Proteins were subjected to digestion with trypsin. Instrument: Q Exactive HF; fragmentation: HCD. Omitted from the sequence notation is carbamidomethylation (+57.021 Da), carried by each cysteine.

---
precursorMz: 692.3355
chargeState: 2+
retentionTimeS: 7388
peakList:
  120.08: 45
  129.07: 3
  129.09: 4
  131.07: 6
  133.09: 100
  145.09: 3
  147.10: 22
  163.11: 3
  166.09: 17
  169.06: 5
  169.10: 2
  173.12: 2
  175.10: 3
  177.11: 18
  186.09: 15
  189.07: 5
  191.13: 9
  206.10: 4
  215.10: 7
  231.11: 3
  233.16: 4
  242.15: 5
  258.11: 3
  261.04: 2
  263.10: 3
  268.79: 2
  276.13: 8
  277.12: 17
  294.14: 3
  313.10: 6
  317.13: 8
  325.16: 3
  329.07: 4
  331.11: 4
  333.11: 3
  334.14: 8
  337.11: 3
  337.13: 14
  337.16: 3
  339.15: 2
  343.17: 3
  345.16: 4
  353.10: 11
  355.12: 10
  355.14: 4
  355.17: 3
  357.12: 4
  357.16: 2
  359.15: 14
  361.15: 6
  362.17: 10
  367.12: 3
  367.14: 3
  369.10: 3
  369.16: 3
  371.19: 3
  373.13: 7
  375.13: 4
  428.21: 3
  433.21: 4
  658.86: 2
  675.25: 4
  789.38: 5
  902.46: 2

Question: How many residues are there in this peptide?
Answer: 13 amino acid residues.

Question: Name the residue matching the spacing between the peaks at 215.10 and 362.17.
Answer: They sit 147.07 apart, and that matches phenylalanine (F) (residue mass 147.07).

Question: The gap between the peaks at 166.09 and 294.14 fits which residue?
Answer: Delta = 128.05; match: glutamine (Q) (residue mass 128.06).

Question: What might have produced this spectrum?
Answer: VDFLGEAGIMGQF
Posterior probability: 99%

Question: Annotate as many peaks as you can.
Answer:
166.09,y(1)
294.14,y(2)
215.10,b(2)
362.17,b(3)
789.38,b(8)
902.46,b(9)
276.13,y(2)-H2O
277.12,y(2)-NH3
334.14,y(3)-NH3
242.15,AGI internal
258.11,GEA internal
317.13,MGQ internal
371.19,LGEA internal
433.21,DFLG internal
120.08,imm F

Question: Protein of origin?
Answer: Ephrin type-A receptor 2 (EPHA2, P29317), residues 658 to 670.

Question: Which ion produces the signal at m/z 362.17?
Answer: Identity of m/z 362.17: b(3) - the first 3 residues (VDF), charge 1+.